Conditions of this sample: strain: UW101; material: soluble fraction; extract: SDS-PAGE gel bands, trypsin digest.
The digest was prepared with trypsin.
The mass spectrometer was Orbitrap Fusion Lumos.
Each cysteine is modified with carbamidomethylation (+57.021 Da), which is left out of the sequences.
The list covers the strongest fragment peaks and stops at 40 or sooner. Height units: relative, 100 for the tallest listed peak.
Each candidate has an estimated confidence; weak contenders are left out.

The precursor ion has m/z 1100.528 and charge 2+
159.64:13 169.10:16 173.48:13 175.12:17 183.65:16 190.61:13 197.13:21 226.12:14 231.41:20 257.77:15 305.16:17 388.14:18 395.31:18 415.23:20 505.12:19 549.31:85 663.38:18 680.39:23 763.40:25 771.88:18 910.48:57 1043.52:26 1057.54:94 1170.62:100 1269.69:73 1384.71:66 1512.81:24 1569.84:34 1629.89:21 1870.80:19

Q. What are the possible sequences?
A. DGAGSDQGKDVLFFVDNIFR, probability 99%

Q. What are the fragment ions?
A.
1170.62: y9
1057.54: y8
549.31: y4
1269.69: y10
1384.71: y11
910.48: y7
1569.84: y13
763.40: y6
1512.81: y12
388.14: b5
175.12: y1
305.16: y2-NH3

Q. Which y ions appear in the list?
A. y1, y4, y6, y7, y8, y9, y10, y11, y12 and y13.

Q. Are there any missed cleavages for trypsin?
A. 1: after K9.